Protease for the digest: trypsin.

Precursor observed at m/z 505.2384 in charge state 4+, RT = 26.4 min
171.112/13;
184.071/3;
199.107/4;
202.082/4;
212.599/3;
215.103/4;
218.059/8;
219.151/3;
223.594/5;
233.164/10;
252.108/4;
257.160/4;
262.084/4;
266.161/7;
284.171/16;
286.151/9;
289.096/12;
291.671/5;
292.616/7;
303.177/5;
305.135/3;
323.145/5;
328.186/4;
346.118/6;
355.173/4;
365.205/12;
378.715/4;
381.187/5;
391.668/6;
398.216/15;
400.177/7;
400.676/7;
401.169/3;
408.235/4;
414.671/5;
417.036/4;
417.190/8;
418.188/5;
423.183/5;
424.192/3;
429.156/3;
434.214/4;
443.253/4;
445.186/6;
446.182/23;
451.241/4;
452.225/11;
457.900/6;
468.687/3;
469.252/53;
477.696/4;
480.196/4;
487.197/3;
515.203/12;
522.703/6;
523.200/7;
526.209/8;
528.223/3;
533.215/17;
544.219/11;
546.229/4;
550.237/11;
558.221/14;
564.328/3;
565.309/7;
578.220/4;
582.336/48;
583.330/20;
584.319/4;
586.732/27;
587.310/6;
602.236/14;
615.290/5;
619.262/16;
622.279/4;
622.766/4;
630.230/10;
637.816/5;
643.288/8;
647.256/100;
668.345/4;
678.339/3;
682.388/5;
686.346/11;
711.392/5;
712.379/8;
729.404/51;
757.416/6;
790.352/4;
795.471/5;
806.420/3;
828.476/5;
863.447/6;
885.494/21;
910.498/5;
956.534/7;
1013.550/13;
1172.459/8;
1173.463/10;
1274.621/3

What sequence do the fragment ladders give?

The precursor m/z of 505.2384 at charge 4+ translates to a neutral mass of 2016.924 Da.

y ladder as read from the C-terminus, with water plus a proton (19.018) as the base:
y2 284.171: +265.153 = a gap consistent with H + K
y3 398.216: +114.045 = N
y4 469.252: +71.036 = A
y5 582.336: +113.084 = L/I
y6 729.404: +147.068 = F
y7 828.476: +99.072 = V
y8 885.494: +57.018 = G
y9 956.534: +71.040 = A
y10 1013.550: +57.016 = G
y12 1274.621: +261.071 = a gap consistent with C(+57.02) + T, or M(+15.99) + N
What is left from the last y ion to MH+: 743.31 = an unresolved gap

Beginning at a proton (1.007), read the b ions from the N-terminus:
b2 286.151: +285.144 = a gap consistent with E + R, or V + W
b3 446.182: +160.031 = C(+57.02)
b4 533.215: +87.033 = S
b5 647.256: +114.041 = N

Given the precursor mass, the b ion at 647.256 and the y ion at 1274.621 break bonds that are 97.06 apart: P

Result: {285.144}C[+57.0215]SNP{261.071}GAGVFLAN{265.153}, incomplete where a mass is shown. L stands for leucine or isoleucine, which have the same mass.

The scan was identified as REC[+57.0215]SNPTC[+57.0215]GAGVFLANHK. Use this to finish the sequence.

RE accounts for the 285.144 gap (calc. 285.144).
TC[+57.0215] accounts for the 261.071 gap (calc. 261.078).
HK accounts for the 265.153 gap (calc. 265.154).
The peptide's calculated mass is 2016.926 Da.

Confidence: almost certain, 99%
Ion assignments: 647.256 b5; 469.252 y4; 729.404 y6; 582.336 y5; 586.732 b11-H2O++; 446.182 b3; 885.494 y8; 533.215 b4; 284.171 y2; 619.262 a5; 398.216 y3; 558.221 b10-H2O++; 1013.550 y10; 171.112 internal-PT-CO; 365.205 y6++; 289.096 internal-C[+57.0215]GA; 515.203 b4-H2O; 686.346 y13++; 452.225 y4-NH3; 544.219 internal-PTC[+57.0215]GAG; 630.230 b5-NH3; 1173.463 b11-H2O 13C; 286.151 b2; 218.059 internal-C[+57.0215]G; 712.379 y6-NH3; 1172.459 b11-H2O; 266.161 y2-H2O; 523.200 b9-NH3++; 956.534 y9; 565.309 y5-NH3; 522.703 b9-H2O++; 346.118 internal-C[+57.0215]GAG; 457.900 y13+++; 414.671 b7-NH3++; 323.145 internal-ANH; 291.671 y5++; 637.816 y12++; 828.476 y7; 418.188 a3; 423.183 b7++; 381.187 y3-NH3; 223.594 b3++; 252.108 internal-NH; 451.241 y4-H2O; 199.107 internal-PT; 262.084 internal-TC[+57.0215]; 202.082 internal-SN; 443.253 y8++; 429.156 b3-NH3; 1274.621 y12; 487.197 internal-PTC[+57.0215]GA; 184.071 internal-SN-H2O